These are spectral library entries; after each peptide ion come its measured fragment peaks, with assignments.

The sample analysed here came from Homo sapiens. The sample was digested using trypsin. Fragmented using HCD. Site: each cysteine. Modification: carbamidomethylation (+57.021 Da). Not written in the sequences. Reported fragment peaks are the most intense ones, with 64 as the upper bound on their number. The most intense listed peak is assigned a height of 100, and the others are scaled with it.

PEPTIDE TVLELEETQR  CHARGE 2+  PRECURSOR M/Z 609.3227
101.072 12 immonium Q
102.055 9 immonium E
110.072 7
112.087 3 immonium R-17
120.081 9
128.107 5
129.066 5
129.102 17
130.086 7
136.076 17
143.118 3
147.076 4
147.113 7
157.061 2
157.134 3
158.093 3 y1-17
171.113 3
173.129 100 a2
175.071 2
175.119 20 y1
183.113 3 b2-18
183.149 3
185.093 3
185.165 5 int VL-28
186.089 2
197.129 4
201.124 56 b2
213.160 5 int VL
215.139 21 int LE-28
225.099 2
226.120 3
230.113 3 int TQ
239.095 4
243.134 23 int LE
251.103 2
262.153 4
285.010 4
286.151 4 y2-17
299.063 3
303.177 4 y2
314.208 7 b3
326.173 3
355.070 13
387.200 3 y3-17
404.226 14 y3
409.232 3
443.252 3 b4
455.861 3
533.268 20 y4
577.302 6
632.329 3
644.303 5 y5-18
662.312 31 y5
696.323 3
745.413 4
775.395 47 y6
809.416 3
874.467 2
875.468 3
886.432 8 y7-18
887.423 5
904.438 36 y7
975.496 2
1017.523 57 y8
Posterior probability: 0.99

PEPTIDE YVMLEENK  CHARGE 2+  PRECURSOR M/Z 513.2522
101.072 4
102.055 11 immonium E
104.053 4 immonium M
110.072 8
114.346 2
119.049 2
120.081 18
122.072 4
124.632 2
129.103 22 y1-18
130.050 3
133.128 4
136.066 4
136.076 100 immonium Y
137.104 2
137.116 4
146.093 2
147.113 3 y1
159.092 5
169.135 3
173.129 9
181.138 2
183.113 4
197.128 2
198.132 3
201.124 4
211.108 3
213.085 3
217.138 5
230.114 3
233.093 2
235.144 42 a2
241.082 5 int EE-18
249.160 14
259.093 3 int EE
261.156 11 y2
263.139 8 b2
270.032 2
270.108 3
278.192 2
279.108 3
371.580 2
374.177 4 int MLE
392.195 3
519.241 11 y4
591.282 3
602.281 2
616.330 3
632.322 8 y5
747.362 22
751.343 4
763.367 28 y6
Posterior probability: 0.98